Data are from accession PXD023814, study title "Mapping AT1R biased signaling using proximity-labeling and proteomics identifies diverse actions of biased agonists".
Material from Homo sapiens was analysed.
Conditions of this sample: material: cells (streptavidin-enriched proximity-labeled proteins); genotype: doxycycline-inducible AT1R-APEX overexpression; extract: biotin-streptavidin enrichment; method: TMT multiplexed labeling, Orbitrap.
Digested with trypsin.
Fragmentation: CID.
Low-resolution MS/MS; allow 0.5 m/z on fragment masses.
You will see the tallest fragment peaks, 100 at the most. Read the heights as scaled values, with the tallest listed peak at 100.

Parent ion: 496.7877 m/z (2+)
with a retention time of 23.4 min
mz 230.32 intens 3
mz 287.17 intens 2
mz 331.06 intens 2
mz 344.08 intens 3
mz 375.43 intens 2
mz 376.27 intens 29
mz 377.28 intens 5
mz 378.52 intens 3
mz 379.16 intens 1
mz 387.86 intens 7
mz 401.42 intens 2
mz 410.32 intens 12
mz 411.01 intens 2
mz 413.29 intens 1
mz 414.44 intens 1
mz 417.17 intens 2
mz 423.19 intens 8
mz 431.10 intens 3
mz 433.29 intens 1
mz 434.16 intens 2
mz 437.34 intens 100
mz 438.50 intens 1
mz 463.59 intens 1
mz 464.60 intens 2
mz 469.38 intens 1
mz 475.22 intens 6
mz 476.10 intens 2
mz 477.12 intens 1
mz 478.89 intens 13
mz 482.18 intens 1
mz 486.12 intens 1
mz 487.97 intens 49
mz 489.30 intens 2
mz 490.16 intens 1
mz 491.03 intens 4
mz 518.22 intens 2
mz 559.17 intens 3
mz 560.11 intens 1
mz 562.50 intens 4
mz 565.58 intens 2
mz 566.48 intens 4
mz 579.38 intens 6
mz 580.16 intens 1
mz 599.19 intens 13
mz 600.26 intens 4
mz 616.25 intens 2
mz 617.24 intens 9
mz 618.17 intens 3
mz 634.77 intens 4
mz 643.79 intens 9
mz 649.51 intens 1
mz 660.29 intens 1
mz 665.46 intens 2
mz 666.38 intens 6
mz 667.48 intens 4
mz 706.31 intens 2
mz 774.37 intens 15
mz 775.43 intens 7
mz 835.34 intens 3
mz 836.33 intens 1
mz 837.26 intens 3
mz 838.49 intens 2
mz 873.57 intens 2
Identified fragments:
376.27	y1 +K(+229.16)
475.22	y2 +V
562.50	y3 +S
706.31	y5 +GS
410.32	y6++ +L
344.08	b3 +(+42.01)-MLG
431.10	b4 +S
617.24	b6 +SV
599.19	b6-H2O
487.97	parent-H2O++
377.28	y1 isotope
476.10	y2 isotope
600.26	b6-H2O isotope
618.17	b6 isotope
Leading candidate: (+42.01)-MLGSSVK(+229.16)
Assignment confidence: high
Also possible: nothing close
Mods: acetylation on the N-terminus and a TMT 6/10/11-plex tag on K7; Chemical formula: C40[13C]4H78N9[15N]O13S; Calculated monoisotopic mass: 991.5575 Da; Error: +3.4 ppm; Organism: Homo sapiens; Precursor neutral mass: 991.561 Da